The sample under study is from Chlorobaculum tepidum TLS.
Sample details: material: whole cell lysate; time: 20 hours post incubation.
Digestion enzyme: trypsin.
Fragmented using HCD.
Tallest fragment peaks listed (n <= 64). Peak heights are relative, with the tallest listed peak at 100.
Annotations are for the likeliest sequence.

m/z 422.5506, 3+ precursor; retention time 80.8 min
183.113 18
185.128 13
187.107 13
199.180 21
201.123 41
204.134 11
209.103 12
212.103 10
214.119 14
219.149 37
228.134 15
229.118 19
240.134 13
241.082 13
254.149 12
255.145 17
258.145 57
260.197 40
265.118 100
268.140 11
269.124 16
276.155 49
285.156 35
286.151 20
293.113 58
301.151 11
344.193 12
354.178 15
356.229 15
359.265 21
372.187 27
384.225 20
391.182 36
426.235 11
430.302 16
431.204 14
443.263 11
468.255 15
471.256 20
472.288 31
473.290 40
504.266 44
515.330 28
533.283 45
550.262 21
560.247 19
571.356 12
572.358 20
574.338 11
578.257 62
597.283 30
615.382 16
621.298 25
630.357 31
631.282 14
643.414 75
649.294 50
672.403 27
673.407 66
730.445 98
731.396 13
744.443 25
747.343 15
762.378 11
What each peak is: 276.155 (y2 +EK), 391.182 (y3 +D), 504.266 (y4 +L), 286.151 (b2 +ER), 578.257 (b4 +YE), 649.294 (b5 +A), 762.378 (b6 +L), 258.145 (y2-H2O), 268.140 (b2-H2O), 269.124 (b2-NH3), 431.204 (b3-H2O), 560.247 (b4-H2O), 631.282 (b5-H2O), 550.262 (a4), 621.298 (a5)
Peptide: ERYEALLDEK
Conf.: very strong, 99%
Formula: C55H88N14O20
Calculated monoisotopic mass: 1264.6299 Da
Error: +0.0 ppm
Bond coverage: 6 of 9
Source protein: DNA polymerase III, delta subunit, putative (CT1606, Q8KC20)
Protein's organism: Chlorobaculum tepidum